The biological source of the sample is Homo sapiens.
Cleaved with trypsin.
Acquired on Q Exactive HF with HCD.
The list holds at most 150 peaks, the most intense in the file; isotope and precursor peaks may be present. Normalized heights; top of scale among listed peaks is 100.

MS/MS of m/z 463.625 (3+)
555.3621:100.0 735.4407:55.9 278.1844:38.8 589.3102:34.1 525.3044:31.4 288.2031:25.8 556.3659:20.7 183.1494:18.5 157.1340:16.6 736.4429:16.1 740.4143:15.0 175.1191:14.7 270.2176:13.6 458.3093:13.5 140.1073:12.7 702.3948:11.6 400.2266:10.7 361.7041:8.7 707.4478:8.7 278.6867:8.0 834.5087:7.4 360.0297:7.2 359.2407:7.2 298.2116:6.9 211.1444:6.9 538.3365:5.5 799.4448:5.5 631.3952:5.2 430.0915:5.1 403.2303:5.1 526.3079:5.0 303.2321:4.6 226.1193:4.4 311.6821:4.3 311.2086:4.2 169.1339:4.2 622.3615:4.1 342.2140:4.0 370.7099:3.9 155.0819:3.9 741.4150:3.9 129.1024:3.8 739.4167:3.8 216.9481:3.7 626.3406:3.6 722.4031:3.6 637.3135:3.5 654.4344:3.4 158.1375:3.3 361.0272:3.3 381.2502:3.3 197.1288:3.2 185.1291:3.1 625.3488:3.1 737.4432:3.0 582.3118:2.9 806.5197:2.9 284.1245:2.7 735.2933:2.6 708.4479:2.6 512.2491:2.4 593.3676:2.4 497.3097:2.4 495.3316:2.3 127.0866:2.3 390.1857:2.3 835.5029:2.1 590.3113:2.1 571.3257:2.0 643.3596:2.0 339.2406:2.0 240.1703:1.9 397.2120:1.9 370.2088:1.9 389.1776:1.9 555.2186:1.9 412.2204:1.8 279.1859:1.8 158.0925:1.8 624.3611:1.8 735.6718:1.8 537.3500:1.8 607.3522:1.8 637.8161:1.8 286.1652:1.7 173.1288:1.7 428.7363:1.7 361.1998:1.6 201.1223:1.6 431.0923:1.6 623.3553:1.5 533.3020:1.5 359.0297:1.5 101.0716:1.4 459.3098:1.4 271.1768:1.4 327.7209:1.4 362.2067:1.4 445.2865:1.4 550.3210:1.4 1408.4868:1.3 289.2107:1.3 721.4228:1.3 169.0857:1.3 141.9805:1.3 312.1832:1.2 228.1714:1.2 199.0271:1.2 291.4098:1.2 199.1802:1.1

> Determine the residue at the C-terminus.
Residue: arginine (R).

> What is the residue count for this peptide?
Number of residues: 12.

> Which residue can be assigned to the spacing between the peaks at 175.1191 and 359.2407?
The two peaks differ by 184.1216; this matches lysine (K) with propionylation, residue mass 184.1212.

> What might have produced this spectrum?
#1 KGPELPLVPVK(+56.03)R - 0.90

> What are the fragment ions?
internal-GP-CO	127.0866
internal-GP	155.0819
y1-NH3	158.0925
internal-VP-CO	169.1339
y1	175.1191
internal-LP-CO	183.1494
internal-VP	197.1288
internal-LP	211.1444
y4++	278.1844
y4++ isotope	278.6867
y4++ 2nd isotope	279.1859
internal-GPE	284.1245
b6++	311.6821
b6++ isotope	312.1832
y5++	327.7209
y2-NH3	342.2140
y2	359.2407
internal-PVK(+56.03)	381.2502
internal-GPEL	397.2120
b4	412.2204
y3	458.3093
y3 isotope	459.3098
a5	497.3097
b5	525.3044
b5 isotope	526.3079
y4-H2O	537.3500
y4-NH3	538.3365
internal-PELPL	550.3210
y4	555.3621
y4 isotope	556.3659
y10-H2O++	593.3676
b6	622.3615
y5	654.4344
a7	707.4478
a7 isotope	708.4479
b7	735.4407
b7 isotope	736.4429
b7 2nd isotope	737.4432
a8	806.5197
b8	834.5087

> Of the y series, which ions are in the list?
y1, y2, y3, y4 and y5.

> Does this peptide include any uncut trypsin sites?
Total missed: 1 (after K1).

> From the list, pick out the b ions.
b4, b5, b6, b7 and b8.

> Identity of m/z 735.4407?
For m/z 735.4407, the assignment is b7: the first 7 residues (KGPELPL), charge 1+.